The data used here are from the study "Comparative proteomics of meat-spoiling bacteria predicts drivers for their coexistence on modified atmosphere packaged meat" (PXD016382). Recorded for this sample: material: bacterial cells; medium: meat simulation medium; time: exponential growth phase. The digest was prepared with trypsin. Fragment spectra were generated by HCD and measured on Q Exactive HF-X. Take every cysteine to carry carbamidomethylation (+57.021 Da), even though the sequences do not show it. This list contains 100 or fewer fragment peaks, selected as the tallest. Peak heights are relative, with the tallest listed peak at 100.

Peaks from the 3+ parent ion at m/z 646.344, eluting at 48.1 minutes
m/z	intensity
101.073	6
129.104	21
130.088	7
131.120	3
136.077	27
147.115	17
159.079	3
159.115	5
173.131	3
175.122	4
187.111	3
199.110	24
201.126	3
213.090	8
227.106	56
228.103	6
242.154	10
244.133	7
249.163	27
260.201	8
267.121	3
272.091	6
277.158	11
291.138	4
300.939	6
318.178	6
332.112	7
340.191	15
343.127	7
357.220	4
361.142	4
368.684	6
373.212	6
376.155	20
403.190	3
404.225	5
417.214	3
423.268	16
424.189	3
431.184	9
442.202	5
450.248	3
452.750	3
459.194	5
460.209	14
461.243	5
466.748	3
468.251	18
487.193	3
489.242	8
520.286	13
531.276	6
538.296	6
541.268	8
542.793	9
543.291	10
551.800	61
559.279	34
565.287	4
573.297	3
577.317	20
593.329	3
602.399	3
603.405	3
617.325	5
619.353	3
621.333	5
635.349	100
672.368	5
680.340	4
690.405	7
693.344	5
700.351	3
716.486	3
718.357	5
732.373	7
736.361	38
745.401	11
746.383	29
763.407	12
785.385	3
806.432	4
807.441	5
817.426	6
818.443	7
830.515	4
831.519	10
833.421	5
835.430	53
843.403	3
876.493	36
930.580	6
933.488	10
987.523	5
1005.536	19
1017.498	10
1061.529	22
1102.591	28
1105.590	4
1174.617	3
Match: YLKDTDVPELQPDYLK
Assignment confidence: 99%
Other contenders: none
PTMs: none | Elemental formula: C89H137N19O29 | Calculated monoisotopic mass: 1935.9830 Da | Organism: Carnobacterium maltaromaticum
Matched peaks: 635.349 y5, 551.800 y9(2+), 227.106 PE internal, 835.430 b7, 736.361 b6, 876.493 y7, 746.383 y6-NH3, 1102.591 y9, 249.163 a2, 136.077 imm Y, 199.110 PE-CO internal, 1061.529 b9, 129.104 y1-H2O, 376.155 PDY internal, 1005.536 y8, 468.251 PELQ internal, 147.115 y1, 423.268 y3, 340.191 PEL internal, 460.209 KDTD internal, 520.286 b4, 763.407 y6, 277.158 b2, 745.401 y6-H2O, 242.154 LQ internal, 543.291 y9-NH3(2+), 431.184 DTDV internal, 542.793 y9-H2O(2+), 213.090 PD internal, 489.242 PDYL internal, 260.201 y2, 244.133 KD internal, 130.088 y1-NH3, 332.112 DTD internal, 101.073 imm Q, 538.296 y4, 318.178 y5(2+), 817.426 b7-H2O, 368.684 b6(2+), 718.357 b6-H2O, 987.523 y8-H2O, 807.441 a7, 621.333 b5, 357.220 LKD internal, 1174.617 b10, 466.748 b8(2+)